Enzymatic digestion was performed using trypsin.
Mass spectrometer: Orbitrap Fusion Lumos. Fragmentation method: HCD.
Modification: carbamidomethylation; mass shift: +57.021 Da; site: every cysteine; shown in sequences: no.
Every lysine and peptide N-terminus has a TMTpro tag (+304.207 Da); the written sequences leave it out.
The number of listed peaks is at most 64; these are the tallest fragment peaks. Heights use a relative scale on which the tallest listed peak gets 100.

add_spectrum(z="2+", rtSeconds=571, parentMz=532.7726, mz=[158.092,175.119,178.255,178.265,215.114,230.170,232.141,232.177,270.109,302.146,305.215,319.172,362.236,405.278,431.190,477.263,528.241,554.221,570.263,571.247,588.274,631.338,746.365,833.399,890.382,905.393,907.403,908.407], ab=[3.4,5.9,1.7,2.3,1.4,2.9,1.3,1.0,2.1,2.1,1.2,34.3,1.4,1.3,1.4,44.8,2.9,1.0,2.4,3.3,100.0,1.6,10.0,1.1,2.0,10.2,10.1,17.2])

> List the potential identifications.
- GDPGDSGR 90%

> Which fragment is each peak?
588.274 [y6+], 477.263 [b2+], 319.172 [y3+], 746.365 [b5+], 175.119 [y1+], 158.092 [y1-NH3+], 571.247 [y6-NH3+], 570.263 [y6-H2O+], 302.146 [y3-NH3+], 270.109 [int(DPG)], 631.338 [b4+], 362.236 [b1+], 215.114 [y2-NH3+], 232.141 [y2+], 305.215 [intact tag], 833.399 [b6+]

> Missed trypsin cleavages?
Zero.

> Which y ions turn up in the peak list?
y1, y2, y3 and y6.

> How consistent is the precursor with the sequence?
Calculation gives m/z 532.7682, hence an error of +8.2 ppm.

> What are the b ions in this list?
b1, b2, b4, b5 and b6.